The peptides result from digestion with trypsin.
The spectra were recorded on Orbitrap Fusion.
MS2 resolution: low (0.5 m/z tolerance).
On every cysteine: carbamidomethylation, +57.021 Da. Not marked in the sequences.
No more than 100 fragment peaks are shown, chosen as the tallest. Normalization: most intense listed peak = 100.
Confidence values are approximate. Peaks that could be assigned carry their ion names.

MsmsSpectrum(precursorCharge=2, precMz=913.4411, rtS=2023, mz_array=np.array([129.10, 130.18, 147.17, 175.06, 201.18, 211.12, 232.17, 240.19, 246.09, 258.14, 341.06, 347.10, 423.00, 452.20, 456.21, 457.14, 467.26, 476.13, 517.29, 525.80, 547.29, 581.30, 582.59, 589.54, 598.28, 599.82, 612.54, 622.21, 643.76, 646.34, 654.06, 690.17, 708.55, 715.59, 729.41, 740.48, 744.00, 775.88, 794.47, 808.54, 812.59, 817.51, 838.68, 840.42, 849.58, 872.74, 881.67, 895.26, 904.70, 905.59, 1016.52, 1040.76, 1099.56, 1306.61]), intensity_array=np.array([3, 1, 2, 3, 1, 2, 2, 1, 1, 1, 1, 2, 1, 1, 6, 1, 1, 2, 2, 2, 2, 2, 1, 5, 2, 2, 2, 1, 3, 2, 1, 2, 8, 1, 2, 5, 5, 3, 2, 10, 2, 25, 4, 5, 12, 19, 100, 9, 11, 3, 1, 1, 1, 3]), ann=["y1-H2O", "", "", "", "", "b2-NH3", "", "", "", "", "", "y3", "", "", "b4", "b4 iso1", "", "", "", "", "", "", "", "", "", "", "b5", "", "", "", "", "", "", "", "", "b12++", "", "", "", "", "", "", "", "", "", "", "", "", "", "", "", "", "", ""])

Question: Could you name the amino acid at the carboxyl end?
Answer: K = lysine.

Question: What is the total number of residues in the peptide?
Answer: The peptide is 15 residues long.

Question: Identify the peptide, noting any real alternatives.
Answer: ARLDRYEEM(ox)VAEAEK [very high]

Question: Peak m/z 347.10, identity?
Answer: m/z 347.10 is y3: the last 3 residues (AEK), charge 1+.

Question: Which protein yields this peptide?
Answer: Energy-dependent translational throttle protein EttA (ettA, I7FI28), residues 285 to 299.